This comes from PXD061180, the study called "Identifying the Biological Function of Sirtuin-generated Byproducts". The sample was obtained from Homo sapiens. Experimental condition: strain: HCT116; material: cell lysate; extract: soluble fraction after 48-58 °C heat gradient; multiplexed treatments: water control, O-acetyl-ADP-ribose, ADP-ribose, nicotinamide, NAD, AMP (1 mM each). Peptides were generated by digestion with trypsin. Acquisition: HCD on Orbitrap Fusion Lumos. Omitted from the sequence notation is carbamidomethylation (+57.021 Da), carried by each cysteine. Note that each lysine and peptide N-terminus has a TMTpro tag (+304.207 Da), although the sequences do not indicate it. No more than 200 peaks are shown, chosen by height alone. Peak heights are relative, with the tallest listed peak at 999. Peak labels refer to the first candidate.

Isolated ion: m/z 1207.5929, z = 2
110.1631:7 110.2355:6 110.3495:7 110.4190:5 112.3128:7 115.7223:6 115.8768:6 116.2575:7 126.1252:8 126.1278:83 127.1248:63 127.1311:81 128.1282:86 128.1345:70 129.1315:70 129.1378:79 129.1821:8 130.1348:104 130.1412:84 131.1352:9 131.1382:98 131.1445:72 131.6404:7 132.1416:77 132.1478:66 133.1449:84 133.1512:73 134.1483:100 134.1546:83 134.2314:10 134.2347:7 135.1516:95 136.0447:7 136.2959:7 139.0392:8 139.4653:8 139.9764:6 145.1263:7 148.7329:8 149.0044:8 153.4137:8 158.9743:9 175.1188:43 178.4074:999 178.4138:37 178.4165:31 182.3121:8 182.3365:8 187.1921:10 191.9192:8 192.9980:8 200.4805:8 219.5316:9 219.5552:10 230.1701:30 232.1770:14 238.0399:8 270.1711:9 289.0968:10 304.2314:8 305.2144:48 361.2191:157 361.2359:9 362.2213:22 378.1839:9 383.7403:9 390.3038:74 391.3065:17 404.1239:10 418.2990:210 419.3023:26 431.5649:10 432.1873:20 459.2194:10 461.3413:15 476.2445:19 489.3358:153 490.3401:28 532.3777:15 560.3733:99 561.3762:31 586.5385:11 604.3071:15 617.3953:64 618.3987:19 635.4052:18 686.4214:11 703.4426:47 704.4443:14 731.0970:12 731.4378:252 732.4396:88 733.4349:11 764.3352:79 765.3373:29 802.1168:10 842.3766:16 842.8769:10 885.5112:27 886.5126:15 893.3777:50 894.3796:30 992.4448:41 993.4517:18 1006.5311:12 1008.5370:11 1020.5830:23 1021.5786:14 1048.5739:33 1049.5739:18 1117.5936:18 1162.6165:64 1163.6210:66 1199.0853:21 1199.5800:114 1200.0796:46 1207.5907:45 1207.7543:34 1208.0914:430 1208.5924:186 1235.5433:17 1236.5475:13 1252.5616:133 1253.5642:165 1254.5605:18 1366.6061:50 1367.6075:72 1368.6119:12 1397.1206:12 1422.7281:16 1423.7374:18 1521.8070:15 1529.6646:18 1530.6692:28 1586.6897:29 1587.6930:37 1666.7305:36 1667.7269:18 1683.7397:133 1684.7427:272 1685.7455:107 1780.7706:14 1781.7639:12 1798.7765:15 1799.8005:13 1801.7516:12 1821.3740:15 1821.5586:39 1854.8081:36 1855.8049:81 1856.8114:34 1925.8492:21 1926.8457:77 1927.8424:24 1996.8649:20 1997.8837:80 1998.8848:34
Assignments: 175.12 y1 +R, 361.22 y3 +SV, 476.24 y4 +D, 604.31 y5 +Q, 764.34 y6 +C, 893.38 y7 +E, 992.44 y8 +V, 1252.56 y10 +PY, 1366.61 y11 +N, 1529.66 y12 +Y, 1586.69 y13 +G, 1683.74 y14 +P, 842.38 y14²⁺, 1854.81 y16 +GN, 1925.85 y17 +A, 1996.86 y18 +A, 418.30 b1 +L, 489.34 b2 +A, 560.37 b3 +A, 617.40 b4 +G, 731.44 b5 +N, 885.51 b7 +PG, 1048.57 b8 +Y, 1162.62 b9 +N, 1422.73 b11 +PY, 1521.81 b12 +V, 459.22 y4-NH3, 1235.54 y10-NH3, 1666.73 y14-NH3, 1780.77 y15-NH3, 390.30 a1, 461.34 a2, 532.38 a3, 703.44 a5, 1020.58 a8, 1199.09 p-NH3²⁺, 1207.59 p²⁺, 289.10 internal-CQ, 404.12 internal-CQD, 432.19 internal-NPGY, 305.21 tag ion, 126.13 tag reporter, 126.13 tag reporter, 127.12 tag reporter, 127.13 tag reporter, 128.13 tag reporter, 128.13 tag reporter, 129.13 tag reporter, 129.14 tag reporter, 130.13 tag reporter, 130.14 tag reporter, 131.14 tag reporter, 131.14 tag reporter, 131.14 tag reporter, 132.14 tag reporter, 132.15 tag reporter, 133.14 tag reporter, 133.15 tag reporter, 134.15 tag reporter, 134.15 tag reporter, 135.15 tag reporter, 362.22 y3+i, 391.31 a1+i, 419.30 b1+i, 490.34 b2+i, 561.38 b3+i, 618.40 b4+i, 704.44 a5+i, 732.44 b5+i, 765.34 y6+i, 842.88 y14²⁺+i, 886.51 b7+i, 894.38 y7+i, 993.45 y8+i, 1021.58 a8+i, 1049.57 b8+i, 1163.62 b9+i, 1236.55 y10-NH3+i, 1253.56 y10+i, 1254.56 y10+2i, 1367.61 y11+i, 1368.61 y11+2i, 1423.74 b11+i, 1530.67 y12+i, 1587.69 y13+i, 1667.73 y14-NH3+i, 1781.76 y15-NH3+i
Potential peptides: {"LAAGNPGYNPYVECQDSVR": "99%"}
Modified residues: only the fixed ones
Molecular formula: C98[13C]7H161N27[15N]2O34S
Theoretical neutral mass: 2413.1657 Da
Matched intensity: 59%
Cleavages seen: 16 of 18
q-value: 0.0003
Measured neutral mass: 2413.171 Da
Order not fixed by the main ion series: P10-Y11, S17-V18